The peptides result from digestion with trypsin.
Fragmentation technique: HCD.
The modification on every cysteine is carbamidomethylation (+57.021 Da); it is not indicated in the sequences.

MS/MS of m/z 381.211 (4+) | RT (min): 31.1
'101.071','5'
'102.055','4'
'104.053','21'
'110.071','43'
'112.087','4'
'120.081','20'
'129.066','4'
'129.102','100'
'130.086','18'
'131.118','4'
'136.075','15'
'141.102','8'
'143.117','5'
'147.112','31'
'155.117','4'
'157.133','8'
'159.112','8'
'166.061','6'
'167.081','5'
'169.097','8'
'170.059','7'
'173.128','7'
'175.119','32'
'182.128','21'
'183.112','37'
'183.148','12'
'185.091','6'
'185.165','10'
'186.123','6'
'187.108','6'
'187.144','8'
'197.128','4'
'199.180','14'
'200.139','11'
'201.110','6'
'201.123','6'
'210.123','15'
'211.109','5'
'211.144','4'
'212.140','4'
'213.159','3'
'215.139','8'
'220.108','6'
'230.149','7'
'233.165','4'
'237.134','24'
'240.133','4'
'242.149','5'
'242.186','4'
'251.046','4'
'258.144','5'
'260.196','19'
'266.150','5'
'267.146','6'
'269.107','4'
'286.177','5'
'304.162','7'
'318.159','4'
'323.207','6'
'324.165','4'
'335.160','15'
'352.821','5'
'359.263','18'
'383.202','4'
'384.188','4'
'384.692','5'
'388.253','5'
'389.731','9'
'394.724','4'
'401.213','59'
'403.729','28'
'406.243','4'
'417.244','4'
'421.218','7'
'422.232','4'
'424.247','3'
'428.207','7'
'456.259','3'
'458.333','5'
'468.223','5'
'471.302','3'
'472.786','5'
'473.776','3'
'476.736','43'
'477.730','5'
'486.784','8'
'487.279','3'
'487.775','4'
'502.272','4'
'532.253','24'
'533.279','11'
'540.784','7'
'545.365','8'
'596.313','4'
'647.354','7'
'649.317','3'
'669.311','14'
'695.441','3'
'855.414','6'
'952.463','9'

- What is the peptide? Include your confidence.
  QVLTKPSVHMPER, probability 0.99

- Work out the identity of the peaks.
  401.21	y3
110.07	Imm-H
476.74	y8++
175.12	y1
532.25	y4
104.05	Imm-M
210.12	b2-H2O
335.16	y5++
669.31	y5
200.14	a2
952.46	y8
486.78	b9-H2O++
428.21	y7++
421.22	internal-PSVH
540.78	y9++
304.16	y2
855.41	y7
201.11	y3++
323.21	b3-H2O
101.07	a1
211.11	b2-NH3
468.22	y8-NH3++
384.69	y6++
384.19	y3-NH3
102.06	Imm-E
318.16	y8+++
112.09	Imm-R-NH3
324.17	internal-SVH
383.20	y3-H2O
487.28	b9-NH3++

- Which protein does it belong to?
  Spermatogenesis-associated protein 31C1 (SPATA31C1, P0DKV0), residues 724 to 736 (shared; other genes: 1).

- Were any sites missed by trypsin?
  No.

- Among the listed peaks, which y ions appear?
  y1, y2, y3, y4, y5, y6, y7, y8 and y9.